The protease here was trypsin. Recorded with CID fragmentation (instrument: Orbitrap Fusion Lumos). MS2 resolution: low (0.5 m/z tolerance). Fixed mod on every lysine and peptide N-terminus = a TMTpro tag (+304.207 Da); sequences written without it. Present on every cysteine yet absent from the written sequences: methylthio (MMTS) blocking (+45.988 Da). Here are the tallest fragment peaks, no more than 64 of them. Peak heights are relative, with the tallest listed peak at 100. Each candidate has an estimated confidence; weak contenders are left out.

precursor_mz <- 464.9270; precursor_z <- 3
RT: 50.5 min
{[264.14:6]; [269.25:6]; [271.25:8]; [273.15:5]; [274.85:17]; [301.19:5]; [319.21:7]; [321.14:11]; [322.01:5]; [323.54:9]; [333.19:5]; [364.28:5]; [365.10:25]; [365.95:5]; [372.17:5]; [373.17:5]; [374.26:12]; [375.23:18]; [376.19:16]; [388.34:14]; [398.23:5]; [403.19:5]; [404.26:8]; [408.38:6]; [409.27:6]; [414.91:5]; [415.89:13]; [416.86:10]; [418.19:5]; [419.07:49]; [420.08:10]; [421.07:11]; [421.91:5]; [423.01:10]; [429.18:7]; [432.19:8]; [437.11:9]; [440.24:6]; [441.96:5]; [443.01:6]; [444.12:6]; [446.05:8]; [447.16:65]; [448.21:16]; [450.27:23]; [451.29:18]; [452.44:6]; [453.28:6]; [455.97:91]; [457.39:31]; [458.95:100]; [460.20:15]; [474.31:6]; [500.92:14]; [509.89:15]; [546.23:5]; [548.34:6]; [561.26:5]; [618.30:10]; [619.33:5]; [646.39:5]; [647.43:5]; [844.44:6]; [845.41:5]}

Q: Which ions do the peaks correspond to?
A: {"y3 +EAR": 375.23, "y4 +V": 474.31, "y5 +S": 561.26, "y6 +G": 618.30, "y7++ +E": 374.26, "b1 +V": 404.26, "b3 +LE": 646.39, "b7++": 509.89, "b7-H2O++": 500.92, "precursor-H2O+++": 458.95, "y6 isotope": 619.33}

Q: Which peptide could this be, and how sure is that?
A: VLEEGSVEAR - firm

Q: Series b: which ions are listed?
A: b1, b3 and b7.

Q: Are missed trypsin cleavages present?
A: Missed sites: 0.

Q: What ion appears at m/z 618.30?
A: It is y6 at m/z 618.30: the last 6 residues (GSVEAR), charge 1+.